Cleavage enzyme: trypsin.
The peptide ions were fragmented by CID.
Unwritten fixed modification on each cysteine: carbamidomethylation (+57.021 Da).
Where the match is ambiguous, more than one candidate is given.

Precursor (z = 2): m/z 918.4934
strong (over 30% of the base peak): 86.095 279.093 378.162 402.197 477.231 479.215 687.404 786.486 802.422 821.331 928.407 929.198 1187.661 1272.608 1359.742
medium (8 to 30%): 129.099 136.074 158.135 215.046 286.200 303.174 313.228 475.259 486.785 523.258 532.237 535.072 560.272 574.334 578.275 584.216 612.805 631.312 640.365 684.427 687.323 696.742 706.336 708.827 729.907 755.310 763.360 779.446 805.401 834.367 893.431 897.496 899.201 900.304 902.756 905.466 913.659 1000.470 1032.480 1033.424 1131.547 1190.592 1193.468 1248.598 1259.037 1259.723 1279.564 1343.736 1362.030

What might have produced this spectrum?
1. DYVVTANSSLVIVTAGAR [confident]

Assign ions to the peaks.
86.095 immonium L/I
136.074 immonium Y
279.093 b2
303.174 y3
378.162 b3
402.197 internal NSSL
475.259 y5
477.231 b4
560.272 b5-18
574.334 y6
578.275 b5
631.312 b6-18
687.404 y7
729.907 y15^2+
763.360 b7
779.446 y16^2+
786.486 y8
1032.480 b10-18
1131.547 b11-18
1187.661 y12
1359.742 y14

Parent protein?
L-lactate dehydrogenase (LDHAL6B, A0A9L0SXS2), residues 123 to 140.

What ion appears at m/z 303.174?
The m/z 303.174 peak is y3, meaning the last 3 residues (GAR), charge 1+.